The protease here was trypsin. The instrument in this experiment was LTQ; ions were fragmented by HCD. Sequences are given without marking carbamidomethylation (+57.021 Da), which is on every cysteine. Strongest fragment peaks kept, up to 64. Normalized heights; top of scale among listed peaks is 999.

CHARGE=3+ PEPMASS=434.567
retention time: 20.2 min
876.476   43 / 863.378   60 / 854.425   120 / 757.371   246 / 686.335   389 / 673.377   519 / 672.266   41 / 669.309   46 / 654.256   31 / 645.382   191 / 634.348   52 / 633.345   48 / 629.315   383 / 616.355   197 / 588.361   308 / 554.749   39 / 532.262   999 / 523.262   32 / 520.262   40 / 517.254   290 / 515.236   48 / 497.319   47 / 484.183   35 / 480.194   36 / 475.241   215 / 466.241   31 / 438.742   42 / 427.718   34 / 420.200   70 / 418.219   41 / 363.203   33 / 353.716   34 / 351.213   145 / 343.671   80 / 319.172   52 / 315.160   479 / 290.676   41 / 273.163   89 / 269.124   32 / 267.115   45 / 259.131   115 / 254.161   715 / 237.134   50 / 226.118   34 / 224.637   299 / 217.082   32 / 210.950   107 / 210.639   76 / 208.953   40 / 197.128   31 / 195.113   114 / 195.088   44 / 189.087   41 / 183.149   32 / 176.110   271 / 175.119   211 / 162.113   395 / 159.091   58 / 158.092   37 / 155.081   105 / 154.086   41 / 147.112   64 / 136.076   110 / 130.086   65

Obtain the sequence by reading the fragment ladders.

The 3+ precursor at m/z 434.567 corresponds to a neutral mass of 1300.679 Da.

y ladder, starting at 19.018 for water plus a proton, read from the C-terminus:
y1 175.119: +156.101 = R
y3 418.219: +243.100 = maybe D + Q, or E + N, or G + W; order not shown
y4 475.241: +57.022 = G
y5 532.262: +57.021 = G
y6 629.315: +97.053 = P
y7 686.335: +57.020 = G
y8 757.371: +71.036 = A
y9 854.425: +97.054 = P
Last y ion to whole peptide (MH+): 447.26 = residues left unassigned

Stepping through the b ions from the N-terminus, beginning from a proton (1.007):
b2 254.161: +253.154 = maybe P + R; order not shown
b3 351.213: +97.052 = P
b ion 616.355: +265.142 = maybe H + K; order not shown
b ion 673.377: +57.022 = G

Joining the ladders at b 351.213 and y 854.425: 97.06 = P

Partial sequence: (253.154 Da)PPPAGPGG(243.100 Da)R.

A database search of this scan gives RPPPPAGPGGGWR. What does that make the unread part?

- RP: calculated 253.154, observed 253.154
- GW: calculated 243.101, observed 243.100
Peptide mass: 1300.679 Da (calculated).

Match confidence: secure, 99%
Explained peaks: 155.081: internal-GP; 158.092: y1-17; 159.091: imm. W; 175.119: y1; 176.110: b3(2+); 195.113: internal-PP; 224.637: b4(2+); 226.118: internal-PAG; 237.134: b2-17; 254.161: b2; 269.124: internal-GPGG; 273.163: b5(2+); 315.160: y6(2+); 343.671: y7(2+); 351.213: b3; 363.203: internal-PPPA; 418.219: y3; 427.718: y9(2+); 475.241: y4; 515.236: y5-17; 532.262: y5; 588.361: a6; 616.355: b6; 629.315: y6; 645.382: a7; 669.309: y7-17; 673.377: b7; 686.335: y7; 757.371: y8; 854.425: y9